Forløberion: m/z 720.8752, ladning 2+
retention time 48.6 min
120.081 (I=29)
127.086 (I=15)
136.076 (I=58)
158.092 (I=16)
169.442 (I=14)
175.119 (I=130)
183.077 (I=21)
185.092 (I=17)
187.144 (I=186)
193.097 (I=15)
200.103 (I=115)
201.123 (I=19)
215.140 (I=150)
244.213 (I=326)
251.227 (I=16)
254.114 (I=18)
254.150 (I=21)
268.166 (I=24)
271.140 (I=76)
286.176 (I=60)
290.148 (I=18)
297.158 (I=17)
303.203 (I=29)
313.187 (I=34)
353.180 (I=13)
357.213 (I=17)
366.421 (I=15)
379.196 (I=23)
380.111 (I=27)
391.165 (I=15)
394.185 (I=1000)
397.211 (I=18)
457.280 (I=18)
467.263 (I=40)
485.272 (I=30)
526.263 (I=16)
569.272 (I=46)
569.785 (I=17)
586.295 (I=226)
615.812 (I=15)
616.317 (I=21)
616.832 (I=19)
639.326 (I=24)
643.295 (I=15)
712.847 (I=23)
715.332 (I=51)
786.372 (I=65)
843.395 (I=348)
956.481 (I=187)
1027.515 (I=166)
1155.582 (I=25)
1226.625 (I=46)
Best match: TLAQALGAEPAQDR (prob. 99%)
Molecular formula: C60H101N19O22
Theoretical neutral mass: 1439.7369 Da
Precursor mass error: -0.7 ppm
Intensity explained: 53%
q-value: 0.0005
Protein match: SH2 domain-containing protein (PTSG_10811, F2UPZ8)
Residues: 243-256
Protein's organism: Salpingoeca rosetta
Neutral mass: 1439.736 Da
Stretches of unproven order: T1-L2, P10-Q12
Marked peaks: y1-NH3 (158.09) | y1 (175.12) | a2 (187.14) | internal AQ (200.10) | b2 (215.14) | b3-H2O (268.17) | internal AQA (271.14) | b3 (286.18) | y2 (290.15) | internal PAQ (297.16) | internal LAQ (313.19) | b4-NH3 (397.21) | a5 (457.28) | b5-H2O (467.26) | b5 (485.27) | y5-NH3 (569.27) | y11-NH3++ (569.79) | y5 (586.30) | y6 (715.33) | y7 (786.37) | y8 (843.40) | y9 (956.48) | y10 (1027.52) | y11 (1155.58) | y12 (1226.63)

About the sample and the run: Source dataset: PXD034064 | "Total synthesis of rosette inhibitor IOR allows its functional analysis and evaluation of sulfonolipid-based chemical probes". The protein sample was treated with trypsin for digestion.